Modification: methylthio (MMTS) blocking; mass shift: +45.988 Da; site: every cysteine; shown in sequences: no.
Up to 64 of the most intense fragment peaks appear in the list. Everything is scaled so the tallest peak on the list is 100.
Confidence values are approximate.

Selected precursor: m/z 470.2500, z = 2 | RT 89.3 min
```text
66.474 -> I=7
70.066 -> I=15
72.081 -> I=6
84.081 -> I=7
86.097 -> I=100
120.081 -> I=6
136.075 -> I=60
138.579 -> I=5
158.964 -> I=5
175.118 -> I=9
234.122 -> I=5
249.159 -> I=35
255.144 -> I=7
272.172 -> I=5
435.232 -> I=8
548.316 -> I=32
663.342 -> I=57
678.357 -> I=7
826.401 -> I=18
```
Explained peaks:
  70.066 immonium P
  86.097 immonium L/I
  136.075 immonium Y
  175.118 y1
  249.159 a2
  255.144 y2-NH3
  272.172 y2
  435.232 y3
  548.316 y4
  663.342 y5
  826.401 y6
Best candidate: LYDLYPR
Conf.: 0.85
Could also be: LYDIYPR 0.15
These differ only by I and L, which have the same mass.
Mods: none | Mass error: -0.8 ppm | Intensity explained: 88% | Backbone bonds with an ion: 6 of 6 | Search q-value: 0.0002 | Neutral mass: 938.485 Da

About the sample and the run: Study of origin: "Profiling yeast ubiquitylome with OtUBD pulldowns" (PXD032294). The material is from Saccharomyces cerevisiae. Recorded for this sample: material: whole cell lysate, affinity pulldown eluate; medium: YPD; time: mid-exponential phase. For digestion, trypsin was used. Analysis was carried out on Q Exactive.